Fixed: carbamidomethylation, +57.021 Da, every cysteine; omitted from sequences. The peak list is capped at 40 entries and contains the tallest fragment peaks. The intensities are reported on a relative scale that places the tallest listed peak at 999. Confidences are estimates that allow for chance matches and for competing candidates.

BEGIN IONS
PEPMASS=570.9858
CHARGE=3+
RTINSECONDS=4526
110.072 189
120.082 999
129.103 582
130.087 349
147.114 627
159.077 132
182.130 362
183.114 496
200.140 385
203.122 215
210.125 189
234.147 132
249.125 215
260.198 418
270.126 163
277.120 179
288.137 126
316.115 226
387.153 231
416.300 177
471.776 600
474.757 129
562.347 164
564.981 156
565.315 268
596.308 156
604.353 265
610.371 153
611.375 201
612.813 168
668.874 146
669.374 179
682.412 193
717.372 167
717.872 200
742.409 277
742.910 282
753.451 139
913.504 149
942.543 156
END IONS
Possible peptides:
- QVFEGQNRIHLEIK | 90%
Formula: C76H123N23O22
Calculated monoisotopic mass: 1709.9213 Da
Explained intensity: 59%
Protein's organism: Homo sapiens
Peak assignments: [(110.072, "immonium H"), (120.082, "immonium F"), (129.103, "y1-18"), (130.087, "y1-17"), (147.114, "y1"), (200.140, "a2"), (210.125, "b2-18"), (249.125, "internal FE-28"), (260.198, "y2"), (277.120, "internal FE"), (564.981, "precursor-18^3+"), (565.315, "precursor-18^3+ isotope"), (596.308, "b10-18^2+"), (604.353, "y10^2+"), (668.874, "y11^2+"), (669.374, "y11^2+ isotope"), (717.372, "b12-18^2+"), (717.872, "b12-18^2+ isotope"), (742.409, "y12^2+"), (742.910, "y12^2+ isotope")]

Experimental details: The specimen is from Homo sapiens. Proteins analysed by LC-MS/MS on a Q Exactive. The sample: method: Q Exactive, LC-MS/MS. The proteins underwent trypsin digestion. Fragmented using HCD.